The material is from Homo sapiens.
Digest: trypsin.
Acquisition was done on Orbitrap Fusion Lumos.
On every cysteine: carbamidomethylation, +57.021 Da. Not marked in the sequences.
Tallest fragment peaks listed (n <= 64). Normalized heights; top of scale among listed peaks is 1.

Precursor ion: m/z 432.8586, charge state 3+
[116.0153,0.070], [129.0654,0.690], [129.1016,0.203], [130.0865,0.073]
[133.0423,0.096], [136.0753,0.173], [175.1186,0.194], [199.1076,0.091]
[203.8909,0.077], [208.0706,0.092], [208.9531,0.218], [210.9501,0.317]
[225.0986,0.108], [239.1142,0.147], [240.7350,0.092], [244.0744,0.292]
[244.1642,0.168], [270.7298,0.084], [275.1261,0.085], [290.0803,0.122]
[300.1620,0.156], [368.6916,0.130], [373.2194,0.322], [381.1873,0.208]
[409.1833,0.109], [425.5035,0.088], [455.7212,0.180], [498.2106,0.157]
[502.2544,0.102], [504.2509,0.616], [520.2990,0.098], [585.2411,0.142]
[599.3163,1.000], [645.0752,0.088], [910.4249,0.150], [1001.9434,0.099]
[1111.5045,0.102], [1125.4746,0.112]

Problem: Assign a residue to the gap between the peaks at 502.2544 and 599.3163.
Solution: For a gap of 97.0619, the match is proline (P), with residue mass 97.0528.

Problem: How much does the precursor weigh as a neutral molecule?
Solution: Evaluating 3 × (m/z − 1.00728) gives 1295.554 Da.

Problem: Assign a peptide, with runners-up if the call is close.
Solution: ECPSSHPEPTR
Match probability: 99%

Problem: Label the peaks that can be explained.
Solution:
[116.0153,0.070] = ?, [129.0654,0.690] = ?, [129.1016,0.203] = ?, [130.0865,0.073] = ?
[133.0423,0.096] = imm(C(cam)), [136.0753,0.173] = ?, [175.1186,0.194] = y1+, [199.1076,0.091] = internal-PT
[203.8909,0.077] = ?, [208.0706,0.092] = ?, [208.9531,0.218] = ?, [210.9501,0.317] = ?
[225.0986,0.108] = internal-SH, [239.1142,0.147] = ?, [240.7350,0.092] = ?, [244.0744,0.292] = ?
[244.1642,0.168] = ?, [270.7298,0.084] = ?, [275.1261,0.085] = ?, [290.0803,0.122] = b2+
[300.1620,0.156] = y5++, [368.6916,0.130] = y6++, [373.2194,0.322] = y3+, [381.1873,0.208] = ?
[409.1833,0.109] = internal-PSSH, [425.5035,0.088] = ?, [455.7212,0.180] = y8++, [498.2106,0.157] = ?
[502.2544,0.102] = y4+, [504.2509,0.616] = y9++, [520.2990,0.098] = ?, [585.2411,0.142] = ?
[599.3163,1.000] = y5+, [645.0752,0.088] = ?, [910.4249,0.150] = y8+, [1001.9434,0.099] = ?
[1111.5045,0.102] = ?, [1125.4746,0.112] = ?